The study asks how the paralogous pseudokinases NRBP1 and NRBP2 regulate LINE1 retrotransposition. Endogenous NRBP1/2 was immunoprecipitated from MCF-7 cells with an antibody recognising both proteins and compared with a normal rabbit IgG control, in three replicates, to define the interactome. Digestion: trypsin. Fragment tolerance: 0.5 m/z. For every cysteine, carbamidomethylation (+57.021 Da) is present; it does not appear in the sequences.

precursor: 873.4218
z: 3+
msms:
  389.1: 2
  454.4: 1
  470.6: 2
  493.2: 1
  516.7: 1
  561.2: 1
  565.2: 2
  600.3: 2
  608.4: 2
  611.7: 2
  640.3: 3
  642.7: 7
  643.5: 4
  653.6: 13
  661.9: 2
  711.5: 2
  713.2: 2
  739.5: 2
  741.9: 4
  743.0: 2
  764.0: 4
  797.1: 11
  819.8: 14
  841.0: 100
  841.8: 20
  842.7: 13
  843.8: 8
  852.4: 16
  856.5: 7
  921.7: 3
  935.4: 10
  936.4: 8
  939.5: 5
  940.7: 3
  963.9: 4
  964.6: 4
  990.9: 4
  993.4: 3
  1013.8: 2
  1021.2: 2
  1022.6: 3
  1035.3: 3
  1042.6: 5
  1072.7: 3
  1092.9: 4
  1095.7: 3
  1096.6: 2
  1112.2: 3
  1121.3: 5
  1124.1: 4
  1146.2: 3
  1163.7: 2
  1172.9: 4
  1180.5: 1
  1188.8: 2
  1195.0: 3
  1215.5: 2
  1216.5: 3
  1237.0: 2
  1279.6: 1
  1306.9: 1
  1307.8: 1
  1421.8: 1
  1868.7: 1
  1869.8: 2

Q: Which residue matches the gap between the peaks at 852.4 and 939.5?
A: Gap 87.1: serine (S), residue mass 87.0.

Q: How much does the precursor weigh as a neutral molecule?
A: 2617.244 Da, calculated as (m/z − 1.00728) × 3.

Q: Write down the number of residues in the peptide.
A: It has 25 residues.

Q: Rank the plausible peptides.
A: TEM[Oxidation]GTGSRVPGGS[Phospho]PLGVSLVYSDKK
How sure: 0.95
Not ruled out: nothing close

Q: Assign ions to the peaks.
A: precursor-H3PO4+++ at 841.0 | y7 at 852.4 | y12++ at 653.6 | y23+++ at 797.1 | b9 at 935.4 | y8 at 939.5 | y22++ at 1121.3 | b23++ at 1172.9 | y19-H3PO4++ at 964.6 | b16-H3PO4++ at 741.9 | y23++ at 1195.0 | y20-H3PO4++ at 993.4 | y10 at 1095.7 | y22-H2O++ at 1112.2 | y5 at 640.3 | b21-H3PO4++ at 1022.6 | y10 isotope at 1096.6 | b13-H3PO4++ at 608.4 | b13-H3PO4 at 1215.5

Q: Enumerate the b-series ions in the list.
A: b9 and b23.

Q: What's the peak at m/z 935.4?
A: m/z 935.4, ion b9, the first 9 residues (TEMGTGSRV), charge 1+.